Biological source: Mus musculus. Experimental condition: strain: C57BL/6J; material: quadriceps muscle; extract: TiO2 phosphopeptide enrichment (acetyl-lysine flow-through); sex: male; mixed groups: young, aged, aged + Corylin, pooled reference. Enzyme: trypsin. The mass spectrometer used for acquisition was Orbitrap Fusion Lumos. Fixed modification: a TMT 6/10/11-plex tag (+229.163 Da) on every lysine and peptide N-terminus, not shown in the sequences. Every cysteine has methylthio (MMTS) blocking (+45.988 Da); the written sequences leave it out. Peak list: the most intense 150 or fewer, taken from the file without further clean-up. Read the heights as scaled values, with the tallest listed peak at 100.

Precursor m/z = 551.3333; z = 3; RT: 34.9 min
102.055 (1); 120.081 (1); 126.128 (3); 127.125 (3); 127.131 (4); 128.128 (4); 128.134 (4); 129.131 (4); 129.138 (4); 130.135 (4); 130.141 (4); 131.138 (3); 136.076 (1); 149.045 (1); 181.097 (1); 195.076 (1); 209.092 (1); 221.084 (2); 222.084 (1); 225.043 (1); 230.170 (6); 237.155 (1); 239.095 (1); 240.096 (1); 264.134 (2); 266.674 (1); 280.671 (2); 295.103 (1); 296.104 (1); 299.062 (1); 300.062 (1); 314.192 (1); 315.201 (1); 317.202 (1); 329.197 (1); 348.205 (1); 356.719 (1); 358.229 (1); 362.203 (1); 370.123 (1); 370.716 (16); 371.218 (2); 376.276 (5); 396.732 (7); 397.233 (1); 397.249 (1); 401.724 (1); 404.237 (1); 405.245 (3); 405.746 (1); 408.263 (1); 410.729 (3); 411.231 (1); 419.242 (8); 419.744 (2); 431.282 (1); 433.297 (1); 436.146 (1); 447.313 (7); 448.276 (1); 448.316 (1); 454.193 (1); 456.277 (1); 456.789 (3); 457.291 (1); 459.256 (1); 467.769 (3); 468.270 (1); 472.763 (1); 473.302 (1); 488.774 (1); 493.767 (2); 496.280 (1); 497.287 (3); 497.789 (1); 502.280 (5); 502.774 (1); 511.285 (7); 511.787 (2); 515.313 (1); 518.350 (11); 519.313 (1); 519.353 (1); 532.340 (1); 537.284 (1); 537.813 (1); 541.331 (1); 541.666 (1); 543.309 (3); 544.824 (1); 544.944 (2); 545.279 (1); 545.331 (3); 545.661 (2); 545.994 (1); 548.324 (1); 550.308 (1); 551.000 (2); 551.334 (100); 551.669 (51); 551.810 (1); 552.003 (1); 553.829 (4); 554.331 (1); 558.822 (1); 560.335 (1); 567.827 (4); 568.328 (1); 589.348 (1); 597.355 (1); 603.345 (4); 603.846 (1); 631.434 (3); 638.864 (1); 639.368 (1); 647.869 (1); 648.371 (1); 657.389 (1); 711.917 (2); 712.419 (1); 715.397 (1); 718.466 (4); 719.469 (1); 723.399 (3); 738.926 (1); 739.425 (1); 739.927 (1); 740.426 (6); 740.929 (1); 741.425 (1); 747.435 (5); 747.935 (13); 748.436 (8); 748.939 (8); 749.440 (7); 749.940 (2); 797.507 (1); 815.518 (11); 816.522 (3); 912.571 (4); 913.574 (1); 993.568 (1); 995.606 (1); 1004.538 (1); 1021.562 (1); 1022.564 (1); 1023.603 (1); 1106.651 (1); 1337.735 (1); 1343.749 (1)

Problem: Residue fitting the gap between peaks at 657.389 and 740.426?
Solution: The two peaks differ by 83.037; this matches threonine (T) with dehydration, residue mass 83.037.

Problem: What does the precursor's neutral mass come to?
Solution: Taking the proton mass 1.00728 off the m/z and then multiplying by 3 gives 1650.978 Da.

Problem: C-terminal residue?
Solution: K (lysine).

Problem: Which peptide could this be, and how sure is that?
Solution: SRSPT(-h2o)PPSIAAK
Conf.: 90%

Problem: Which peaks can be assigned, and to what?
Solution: 126.128: reporter ion, 127.125: reporter ion, 127.131: reporter ion, 128.128: reporter ion, 128.134: reporter ion, 129.131: reporter ion, 129.138: reporter ion, 130.135: reporter ion, 130.141: reporter ion, 131.138: reporter ion, 181.097: int. PT(-h2o), 230.170: cleaved tag, 237.155: b2^2, 280.671: b3^2, 317.202: b1, 329.197: b4^2, 362.203: b5-NH3^2, 370.716: b5^2, 371.218: b5^2 M+1, 376.276: y1, 408.263: y6^2, 410.729: b6-NH3^2, 411.231: b6-NH3^2 M+1, 419.242: b6^2, 419.744: b6^2 M+1, 447.313: y2, 448.276: y7-NH3^2, 448.316: y2 M+1, 456.277: b2-NH3, 456.789: y7^2, 457.291: y7^2 M+1, 459.256: b7-NH3^2, 467.769: b7^2, 468.270: b7^2 M+1, 473.302: b2, 502.280: b8-H2O^2, 502.774: b8-NH3^2, 511.285: b8^2, 511.787: b8^2 M+1, 518.350: y3, 519.353: y3 M+1, 532.340: a3, 543.309: b3-NH3, 545.331: prec-H2O^3, 545.661: prec-H2O^3 M+1, 545.994: prec-H2O^3 M+2, 551.334: prec^3, 551.669: prec^3 M+1, 552.003: prec^3 M+2, 558.822: b9-H2O^2, 560.335: b3, 567.827: b9^2, 568.328: b9^2 M+1, 603.345: b10^2, 603.846: b10^2 M+1, 631.434: y4, 638.864: b11^2, 639.368: b11^2 M+1, 657.389: b4, 718.466: y5, 719.469: y5 M+1, 723.399: b5-NH3, 740.426: b5, 741.425: b5 M+1, 797.507: y6-H2O, 815.518: y6, 816.522: y6 M+1, 912.571: y7, 913.574: y7 M+1, 993.568: a8, 995.606: y8, 1004.538: b8-NH3, 1021.562: b8, 1022.564: b8 M+1

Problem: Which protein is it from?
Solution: Titin (Ttn, A2ASS6), residues 262 to 273.